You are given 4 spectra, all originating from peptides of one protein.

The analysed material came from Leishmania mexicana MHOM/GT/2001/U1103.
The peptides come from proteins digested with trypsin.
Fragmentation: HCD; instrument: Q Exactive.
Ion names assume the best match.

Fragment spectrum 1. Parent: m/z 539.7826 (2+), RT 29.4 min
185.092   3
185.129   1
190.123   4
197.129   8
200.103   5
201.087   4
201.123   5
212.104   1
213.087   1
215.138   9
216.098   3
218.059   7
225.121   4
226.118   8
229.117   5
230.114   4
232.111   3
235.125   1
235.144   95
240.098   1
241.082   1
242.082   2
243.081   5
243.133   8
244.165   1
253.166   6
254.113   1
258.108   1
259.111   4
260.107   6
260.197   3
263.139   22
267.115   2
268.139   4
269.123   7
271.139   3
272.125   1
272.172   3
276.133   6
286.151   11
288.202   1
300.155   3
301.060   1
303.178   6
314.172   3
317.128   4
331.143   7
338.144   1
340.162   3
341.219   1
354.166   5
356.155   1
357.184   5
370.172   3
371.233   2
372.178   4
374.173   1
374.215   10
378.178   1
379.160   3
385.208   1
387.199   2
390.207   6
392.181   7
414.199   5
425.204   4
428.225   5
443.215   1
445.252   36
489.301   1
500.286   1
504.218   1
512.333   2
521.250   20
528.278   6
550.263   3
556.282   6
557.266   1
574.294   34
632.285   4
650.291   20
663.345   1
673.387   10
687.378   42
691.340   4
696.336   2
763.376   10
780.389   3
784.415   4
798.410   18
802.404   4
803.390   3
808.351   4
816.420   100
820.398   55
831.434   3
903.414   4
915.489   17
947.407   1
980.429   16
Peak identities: {"303.178": "y2", "374.215": "y3", "445.252": "y4", "574.294": "y5", "687.378": "y6", "816.420": "y7", "915.489": "y8", "263.139": "b2", "392.181": "b3", "286.151": "y2-NH3", "357.184": "y3-NH3", "428.225": "y4-NH3", "556.282": "y5-H2O", "557.266": "y5-NH3", "798.410": "y7-H2O", "374.173": "b3-H2O", "235.144": "a2", "200.103": "int(AQ)", "201.087": "int(EA)", "201.123": "int(VE-CO)", "215.138": "int(EL-CO)", "225.121": "int(EL-H2O)", "229.117": "int(VE)", "243.133": "int(EL)", "254.113": "int(EAA-H2O)", "271.139": "int(AAQ)", "272.125": "int(EAA)", "314.172": "int(LEA)", "354.166": "int(ELE-H2O)", "372.178": "int(ELE)", "385.208": "int(LEAA)", "443.215": "int(ELEA)"}
Possible peptides:
1. YVELEAAQR (almost certain)
Apparently also in the isolation window: VC(+57.02)GLEMSQR (2+), giving b2 260.107, b3 317.128, y3 390.207, y4 521.250, y5 650.291, y6 763.376, y7 820.398, y8 980.429

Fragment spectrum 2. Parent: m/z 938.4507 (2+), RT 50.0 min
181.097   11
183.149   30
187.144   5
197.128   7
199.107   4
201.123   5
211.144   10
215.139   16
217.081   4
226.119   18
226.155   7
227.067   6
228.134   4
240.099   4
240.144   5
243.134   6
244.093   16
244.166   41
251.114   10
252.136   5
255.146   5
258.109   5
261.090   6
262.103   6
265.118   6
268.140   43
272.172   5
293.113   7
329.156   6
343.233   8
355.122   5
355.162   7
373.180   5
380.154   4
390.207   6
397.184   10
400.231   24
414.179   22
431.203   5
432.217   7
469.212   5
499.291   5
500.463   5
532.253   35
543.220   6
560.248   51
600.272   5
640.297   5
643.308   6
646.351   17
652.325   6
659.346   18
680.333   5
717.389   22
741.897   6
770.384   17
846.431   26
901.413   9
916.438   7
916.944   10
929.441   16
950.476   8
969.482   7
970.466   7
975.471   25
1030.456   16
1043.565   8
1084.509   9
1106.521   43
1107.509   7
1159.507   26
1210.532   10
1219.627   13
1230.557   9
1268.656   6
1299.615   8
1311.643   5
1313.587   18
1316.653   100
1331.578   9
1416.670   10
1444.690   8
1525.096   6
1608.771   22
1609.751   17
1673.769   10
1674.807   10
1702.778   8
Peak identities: {"432.217": "y3", "646.351": "y5", "717.389": "y6", "846.431": "y7", "975.471": "y8", "1106.521": "y9", "1316.653": "y11", "1608.771": "y13", "268.140": "b2", "431.203": "b3", "560.248": "b4", "770.384": "b6", "901.413": "b7", "1030.456": "b8", "1159.507": "b9", "1230.557": "b10", "1331.578": "b11", "1444.690": "b12", "1299.615": "y11-NH3", "251.114": "b2-NH3", "414.179": "b3-NH3", "543.220": "b4-NH3", "1313.587": "b11-H2O", "240.144": "a2", "532.253": "a4", "929.441": "p-H2O^2+", "183.149": "int(PI-CO)", "187.144": "int(TI-CO)", "197.128": "int(TI-H2O)", "211.144": "int(PI)", "215.139": "int(TI)", "240.099": "int(QE-H2O)", "258.109": "int(QE)", "261.090": "int(ME)", "265.118": "int(YE-CO)", "293.113": "int(YE)", "600.272": "int(PIMEE)"}
Possible peptides:
1. (-17.03)-QRYEPIMEEATIQER (almost certain)

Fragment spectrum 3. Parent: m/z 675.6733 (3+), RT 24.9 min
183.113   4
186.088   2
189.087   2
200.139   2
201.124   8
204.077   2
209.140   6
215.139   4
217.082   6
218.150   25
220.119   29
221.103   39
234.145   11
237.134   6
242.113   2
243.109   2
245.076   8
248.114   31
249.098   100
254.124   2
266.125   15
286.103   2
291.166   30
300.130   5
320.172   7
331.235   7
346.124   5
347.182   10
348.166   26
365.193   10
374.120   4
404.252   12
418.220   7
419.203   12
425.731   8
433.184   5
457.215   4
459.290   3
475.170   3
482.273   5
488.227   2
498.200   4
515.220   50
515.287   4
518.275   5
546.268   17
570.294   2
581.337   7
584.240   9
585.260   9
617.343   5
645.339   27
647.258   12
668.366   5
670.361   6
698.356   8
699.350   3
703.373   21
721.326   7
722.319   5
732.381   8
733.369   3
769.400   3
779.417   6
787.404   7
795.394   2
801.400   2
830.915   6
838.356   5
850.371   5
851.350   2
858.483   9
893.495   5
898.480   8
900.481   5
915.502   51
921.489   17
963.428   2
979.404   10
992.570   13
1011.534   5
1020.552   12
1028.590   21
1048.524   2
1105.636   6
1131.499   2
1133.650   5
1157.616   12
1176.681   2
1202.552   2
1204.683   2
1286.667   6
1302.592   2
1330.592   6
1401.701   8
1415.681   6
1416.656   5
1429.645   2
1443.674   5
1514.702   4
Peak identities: {"218.150": "y2", "331.235": "y3", "459.290": "y4", "858.483": "y8", "915.502": "y9", "1028.590": "y10", "1157.616": "y11", "1286.667": "y12", "1401.701": "y13", "795.394": "y15^2+", "830.915": "y16^2+", "266.125": "b2", "365.193": "b3", "200.139": "y2-H2O", "201.124": "y2-NH3", "898.480": "y9-NH3", "248.114": "b2-H2O", "249.098": "b2-NH3", "347.182": "b3-H2O", "348.166": "b3-NH3", "418.220": "b4-H2O", "419.203": "b4-NH3", "721.326": "b7-H2O", "722.319": "b7-NH3", "850.371": "b8-H2O", "851.350": "b8-NH3", "979.404": "b9-H2O", "186.088": "int(GGA)", "189.087": "int(ST)", "209.140": "int(HV-CO)", "217.082": "int(TD)", "237.134": "int(HV)", "245.076": "int(DE)", "346.124": "int(TDE)", "374.120": "int(DEE)", "475.170": "int(TDEE)"}
Possible peptides:
1. QHVASTDEELGGARDQLAK (almost certain)
Apparently also in the isolation window: RPPATAANAAVLAK (2+), giving b8 779.417, b10 921.489, b12 1133.650, b13 1204.683

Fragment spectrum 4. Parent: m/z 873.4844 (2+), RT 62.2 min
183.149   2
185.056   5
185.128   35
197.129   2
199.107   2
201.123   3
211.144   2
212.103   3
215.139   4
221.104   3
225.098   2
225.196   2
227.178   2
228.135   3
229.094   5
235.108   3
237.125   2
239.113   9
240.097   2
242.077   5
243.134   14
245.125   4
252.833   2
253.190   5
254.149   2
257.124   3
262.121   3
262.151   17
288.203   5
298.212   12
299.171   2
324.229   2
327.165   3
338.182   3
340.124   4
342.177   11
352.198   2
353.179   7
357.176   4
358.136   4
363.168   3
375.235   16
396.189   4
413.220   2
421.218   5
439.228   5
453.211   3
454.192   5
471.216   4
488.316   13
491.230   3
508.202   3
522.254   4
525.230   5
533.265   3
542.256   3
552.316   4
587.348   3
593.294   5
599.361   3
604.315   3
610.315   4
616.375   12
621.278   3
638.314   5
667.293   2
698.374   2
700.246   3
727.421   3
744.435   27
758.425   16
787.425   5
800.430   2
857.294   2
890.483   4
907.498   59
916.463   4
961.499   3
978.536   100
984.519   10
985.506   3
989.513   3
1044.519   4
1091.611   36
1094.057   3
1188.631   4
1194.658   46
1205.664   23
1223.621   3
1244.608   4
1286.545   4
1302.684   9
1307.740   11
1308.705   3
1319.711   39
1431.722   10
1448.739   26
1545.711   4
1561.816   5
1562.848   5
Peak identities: {"262.151": "y2", "375.235": "y3", "488.316": "y4", "616.375": "y5", "744.435": "y6", "907.498": "y7", "978.536": "y8", "1091.611": "y9", "1205.664": "y10", "1319.711": "y11", "1448.739": "y12", "185.128": "b2", "298.212": "b3", "245.125": "y2-NH3", "1188.631": "y10-NH3", "1302.684": "y11-NH3", "1431.722": "y12-NH3", "638.314": "b6-NH3", "984.519": "b9-H2O", "985.506": "b9-NH3", "201.123": "int(LS)", "215.139": "int(LE-CO)", "228.135": "int(NL)", "229.094": "int(NN)", "235.108": "int(AY)", "243.134": "int(LE)", "257.124": "int(QQ)", "299.171": "int(NLA)", "340.124": "int(ENN-H2O)", "342.177": "int(NNL)", "357.176": "int(LEN)", "358.136": "int(ENN)", "363.168": "int(AYQ)", "471.216": "int(LENN)"}
Possible peptides:
1. ALLENNLAYQQLLSR (almost certain)

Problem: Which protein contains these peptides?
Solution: CCDC113/CCDC96 coiled-coil domain-containing protein (LMXM_14_0210, E9APL4).

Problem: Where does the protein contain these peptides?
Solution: ALLENNLAYQQLLSR (110-124), QRYEPIMEEATIQER (180-194), YVELEAAQR (224-232), QHVASTDEELGGARDQLAK (347-365).

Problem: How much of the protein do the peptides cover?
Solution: 58 of 443 residues, which is 13%.